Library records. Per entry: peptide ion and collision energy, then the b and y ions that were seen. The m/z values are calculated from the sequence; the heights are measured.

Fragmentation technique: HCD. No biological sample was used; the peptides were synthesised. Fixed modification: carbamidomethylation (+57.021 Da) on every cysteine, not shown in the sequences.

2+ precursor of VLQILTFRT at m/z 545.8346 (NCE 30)
120.066 70 y1+
213.160 440 b2+
319.187 110 y5++
341.218 569 b3+
439.758 50 y7++
454.302 100 b4+
496.300 30 y8++
524.283 689 y4+
567.386 20 b5+
637.367 999 y5+
750.451 969 y6+
878.509 939 y7+
991.594 70 y8+

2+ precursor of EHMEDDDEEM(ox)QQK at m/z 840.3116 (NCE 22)
147.113 118 y1+
267.109 999 b2+
275.171 88 y2+
398.149 426 b3+
403.230 88 y3+
527.192 235 b4+
550.265 191 y4+
642.219 191 b5+
679.308 162 y5+
707.261 88 y11++
757.246 162 b6+
767.259 88 b12++
775.790 309 y12++
872.273 176 b7+
923.378 176 y7+
1001.315 73 b8+
1038.404 235 y8+
1130.358 132 b9+
1153.431 279 y9+
1277.393 44 b10+
1282.474 323 y10+
1413.514 632 y11+

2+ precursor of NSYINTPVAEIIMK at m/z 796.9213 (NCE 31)
147.113 828 y1+
202.082 292 b2+
278.153 49 y2+
365.146 366 b3+
391.237 24 y3+
450.765 73 y8++
478.230 244 b4+
501.289 73 y9++
504.321 49 y4+
592.273 244 b5+
633.364 73 y5+
693.320 122 b6+
696.384 999 y12++
704.401 73 y6+
900.522 634 y8+
1001.570 122 y9+
1115.613 268 y10+
1202.605 97 b11+
1228.697 146 y11+
1446.730 268 b13+